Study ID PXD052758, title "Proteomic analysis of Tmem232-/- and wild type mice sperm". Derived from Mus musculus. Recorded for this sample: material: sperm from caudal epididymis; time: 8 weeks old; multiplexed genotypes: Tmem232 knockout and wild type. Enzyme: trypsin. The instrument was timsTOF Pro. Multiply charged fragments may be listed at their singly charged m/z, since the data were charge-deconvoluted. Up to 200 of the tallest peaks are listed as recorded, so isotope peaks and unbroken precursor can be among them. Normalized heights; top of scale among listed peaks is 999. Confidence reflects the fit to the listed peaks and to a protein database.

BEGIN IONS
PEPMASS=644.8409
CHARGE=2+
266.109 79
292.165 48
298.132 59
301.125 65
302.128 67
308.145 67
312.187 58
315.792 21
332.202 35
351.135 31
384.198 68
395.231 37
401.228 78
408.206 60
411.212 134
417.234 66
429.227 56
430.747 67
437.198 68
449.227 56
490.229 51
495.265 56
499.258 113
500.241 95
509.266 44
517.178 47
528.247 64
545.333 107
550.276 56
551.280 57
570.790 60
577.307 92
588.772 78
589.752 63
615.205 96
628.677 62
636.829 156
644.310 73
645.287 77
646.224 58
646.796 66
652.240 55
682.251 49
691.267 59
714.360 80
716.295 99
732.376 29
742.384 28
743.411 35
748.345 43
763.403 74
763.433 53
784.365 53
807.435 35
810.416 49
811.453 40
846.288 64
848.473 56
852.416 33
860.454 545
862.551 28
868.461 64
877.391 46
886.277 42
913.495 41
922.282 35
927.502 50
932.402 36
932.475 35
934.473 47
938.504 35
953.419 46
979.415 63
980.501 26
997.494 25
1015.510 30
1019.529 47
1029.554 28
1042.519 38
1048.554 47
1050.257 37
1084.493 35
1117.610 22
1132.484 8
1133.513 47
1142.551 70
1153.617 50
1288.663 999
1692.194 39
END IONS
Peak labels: 292.165 (b2+), 401.228 (a3+), 411.212 (b3-H2O+), 429.227 (b3+), 499.258 (y8++), 763.403 (y6+), 860.454 (y7+), 980.501 (y8-NH3+), 997.494 (y8+), 1142.551 (b9+), 1288.663 (prec+)
Putative peptide: KYHPLTLEC(cam)K
How sure: 85%
Close rivals: none
Molecular formula: C58H93N15O16S; Calculated mass: 1287.6645 Da; Error: +2.1 ppm; Bond coverage: 4 of 9; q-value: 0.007; Measured neutral mass: 1287.667 Da